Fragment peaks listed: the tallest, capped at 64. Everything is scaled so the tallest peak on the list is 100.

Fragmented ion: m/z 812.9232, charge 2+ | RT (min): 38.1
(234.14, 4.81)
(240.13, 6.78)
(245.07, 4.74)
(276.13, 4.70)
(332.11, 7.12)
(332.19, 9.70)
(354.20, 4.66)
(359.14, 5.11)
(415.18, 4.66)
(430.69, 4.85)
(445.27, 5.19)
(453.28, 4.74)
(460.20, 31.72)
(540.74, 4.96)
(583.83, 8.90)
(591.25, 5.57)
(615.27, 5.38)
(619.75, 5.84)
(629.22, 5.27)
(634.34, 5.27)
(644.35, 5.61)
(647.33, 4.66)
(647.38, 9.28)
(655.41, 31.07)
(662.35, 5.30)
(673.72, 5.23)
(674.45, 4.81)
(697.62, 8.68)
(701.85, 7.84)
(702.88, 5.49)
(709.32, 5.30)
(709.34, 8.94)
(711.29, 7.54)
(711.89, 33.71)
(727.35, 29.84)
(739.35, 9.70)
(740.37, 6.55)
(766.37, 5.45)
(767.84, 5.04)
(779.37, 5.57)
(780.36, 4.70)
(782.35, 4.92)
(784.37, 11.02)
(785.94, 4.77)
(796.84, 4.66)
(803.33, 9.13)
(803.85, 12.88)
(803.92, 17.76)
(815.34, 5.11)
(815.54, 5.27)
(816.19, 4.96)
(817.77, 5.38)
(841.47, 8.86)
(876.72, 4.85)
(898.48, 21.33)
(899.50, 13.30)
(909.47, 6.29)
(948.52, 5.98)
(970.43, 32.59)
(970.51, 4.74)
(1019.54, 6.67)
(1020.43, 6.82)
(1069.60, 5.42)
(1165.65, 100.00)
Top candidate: SDEKPGIGGEPLLGQK
Conf.: high
Other possibilities: -
Mass error: -9.2 ppm
Share of listed intensity explained: 57%
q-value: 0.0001
Measured neutral mass: 1623.832 Da
Specificity: one end was not made by the enzyme
Peaks accounted for:
1165.65,y12
711.89,y14++
970.43,b10
460.20,b4
655.41,y6
727.35,b7
898.48,y9
803.92,precursor-H2O++
784.37,b8
332.19,y3
647.38,y13++
709.34,b7-H2O
841.47,y8
332.11,b3
702.88,y14-H2O++
766.37,b8-H2O
445.27,y4
647.33,b13++

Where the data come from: The sample: organism: Macaca fascicularis; material: sperm. Digestion was done with trypsin. Instrument for these spectra: timsTOF Pro.